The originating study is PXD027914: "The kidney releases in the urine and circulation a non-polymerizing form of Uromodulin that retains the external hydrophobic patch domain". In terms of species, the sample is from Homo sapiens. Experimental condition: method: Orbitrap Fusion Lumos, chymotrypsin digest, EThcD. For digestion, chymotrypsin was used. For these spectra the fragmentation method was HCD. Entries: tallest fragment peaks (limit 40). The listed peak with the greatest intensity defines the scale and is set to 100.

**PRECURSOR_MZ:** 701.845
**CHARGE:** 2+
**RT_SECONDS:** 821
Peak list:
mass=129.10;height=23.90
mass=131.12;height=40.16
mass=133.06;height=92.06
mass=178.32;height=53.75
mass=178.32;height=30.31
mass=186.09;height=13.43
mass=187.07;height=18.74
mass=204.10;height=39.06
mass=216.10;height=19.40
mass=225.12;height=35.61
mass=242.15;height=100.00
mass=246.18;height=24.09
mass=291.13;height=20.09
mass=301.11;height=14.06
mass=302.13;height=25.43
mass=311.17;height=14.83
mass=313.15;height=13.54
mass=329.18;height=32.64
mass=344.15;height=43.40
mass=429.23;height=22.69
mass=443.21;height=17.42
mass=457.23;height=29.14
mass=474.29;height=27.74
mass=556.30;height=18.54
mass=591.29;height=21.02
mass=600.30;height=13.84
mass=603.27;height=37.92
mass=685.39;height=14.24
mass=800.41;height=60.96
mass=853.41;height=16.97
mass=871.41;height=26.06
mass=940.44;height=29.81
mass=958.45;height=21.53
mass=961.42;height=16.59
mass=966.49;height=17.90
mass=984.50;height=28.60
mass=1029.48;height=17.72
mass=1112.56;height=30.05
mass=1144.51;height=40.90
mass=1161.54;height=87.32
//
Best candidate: IQSLKDDPSQSAN
Probability: 0.99
Matched intensity: 61%; Bonds covered: 9 of 12; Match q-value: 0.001; Protein: Immunoglobulin G-binding protein A (spa, P38507); Observed mass: 1401.675 Da; Order not shown by the fragments: I1-Q2, K5-D6, P8-S9
Ions assigned: y1 (133.06), y2 (204.10), y3 (291.13), y6 (603.27), y9 (961.42), y11 (1161.54), b2 (242.15), b3 (329.18), b6 (685.39), b7 (800.41), b9 (984.50), b10 (1112.56), b11^2 (600.30), y2-H2O (186.09), y2-NH3 (187.07), y11-NH3 (1144.51), b2-NH3 (225.12), b3-H2O (311.17), b9-H2O (966.49), b11-H2O^2 (591.29), internal QS (216.10), internal PSQ (313.15)